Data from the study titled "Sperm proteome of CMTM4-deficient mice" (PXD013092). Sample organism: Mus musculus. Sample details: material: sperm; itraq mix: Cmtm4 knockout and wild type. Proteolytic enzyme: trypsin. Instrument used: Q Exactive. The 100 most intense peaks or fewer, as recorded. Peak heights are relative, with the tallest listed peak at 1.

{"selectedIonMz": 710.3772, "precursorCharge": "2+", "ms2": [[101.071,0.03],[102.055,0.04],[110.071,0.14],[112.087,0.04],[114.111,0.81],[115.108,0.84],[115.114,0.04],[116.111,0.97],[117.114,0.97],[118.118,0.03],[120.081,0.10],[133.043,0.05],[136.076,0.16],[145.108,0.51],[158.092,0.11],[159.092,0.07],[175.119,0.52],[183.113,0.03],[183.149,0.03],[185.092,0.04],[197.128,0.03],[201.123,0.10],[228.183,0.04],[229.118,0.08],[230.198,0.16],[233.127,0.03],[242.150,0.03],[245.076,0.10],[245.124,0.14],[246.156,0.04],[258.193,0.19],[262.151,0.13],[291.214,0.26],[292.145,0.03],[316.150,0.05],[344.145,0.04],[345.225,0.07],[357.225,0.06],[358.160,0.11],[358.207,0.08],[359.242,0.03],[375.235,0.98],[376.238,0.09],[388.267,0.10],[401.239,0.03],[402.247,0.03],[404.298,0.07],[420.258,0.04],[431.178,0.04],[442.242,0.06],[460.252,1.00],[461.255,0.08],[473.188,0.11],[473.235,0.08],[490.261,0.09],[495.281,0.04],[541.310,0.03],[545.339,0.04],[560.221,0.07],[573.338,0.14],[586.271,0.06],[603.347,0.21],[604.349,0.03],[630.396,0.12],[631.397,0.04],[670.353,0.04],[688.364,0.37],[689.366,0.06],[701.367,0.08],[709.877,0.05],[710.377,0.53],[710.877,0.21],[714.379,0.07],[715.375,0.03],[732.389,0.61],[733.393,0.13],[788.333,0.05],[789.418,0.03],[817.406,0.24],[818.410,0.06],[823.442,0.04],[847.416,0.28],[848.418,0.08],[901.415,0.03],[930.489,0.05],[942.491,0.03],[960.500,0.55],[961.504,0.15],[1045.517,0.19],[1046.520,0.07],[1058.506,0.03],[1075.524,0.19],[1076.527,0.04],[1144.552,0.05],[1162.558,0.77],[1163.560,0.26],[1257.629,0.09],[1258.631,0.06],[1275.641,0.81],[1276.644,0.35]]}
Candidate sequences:
* (+144.10)-LSDIDELDLSR (0.99)
PTMs: an iTRAQ 4-plex tag on the N-terminus | Monoisotopic mass: 1418.7375 Da | Bond coverage: 10 of 10 | Measured neutral mass: 1418.740 Da | Stretches of unproven order: none
Peaks accounted for:
m/z 175.119: y1
m/z 262.151: y2
m/z 375.235: y3
m/z 490.261: y4
m/z 603.347: y5
m/z 732.389: y6
m/z 847.416: y7
m/z 960.500: y8
m/z 1075.524: y9
m/z 1162.558: y10
m/z 258.193: b1
m/z 345.225: b2
m/z 460.252: b3
m/z 573.338: b4
m/z 688.364: b5
m/z 817.406: b6
m/z 930.489: b7
m/z 1045.517: b8
m/z 158.092: y1-17
m/z 245.124: y2-17
m/z 357.225: y3-18
m/z 358.207: y3-17
m/z 473.235: y4-17
m/z 714.379: y6-18
m/z 942.491: y8-18
m/z 1058.506: y9-17
m/z 1144.552: y10-18
m/z 442.242: b3-18
m/z 670.353: b5-18
m/z 230.198: a1
m/z 545.339: a4
m/z 701.367: parent-18^2
m/z 710.377: parent^2
m/z 183.113: internal LS-18
m/z 201.123: internal LS
m/z 229.118: internal DI
m/z 245.076: internal DE
m/z 316.150: internal SDI
m/z 344.145: internal DID
m/z 358.160: internal IDE
m/z 431.178: internal SDID
m/z 473.188: internal DIDE
m/z 102.055: immonium E
m/z 112.087: immonium R-17
m/z 145.108: whole tag
m/z 114.111: tag reporter
m/z 115.108: tag reporter
m/z 115.114: tag reporter
m/z 116.111: tag reporter
m/z 117.114: tag reporter
m/z 118.118: tag reporter 13C
m/z 376.238: y3 13C
m/z 461.255: b3 13C
m/z 604.349: y5 13C
m/z 689.366: b5 13C
m/z 710.877: parent^2 13C
m/z 733.393: y6 13C
m/z 818.410: b6 13C
m/z 848.418: y7 13C
m/z 961.504: y8 13C
m/z 1046.520: b8 13C
m/z 1076.527: y9 13C
m/z 1163.560: y10 13C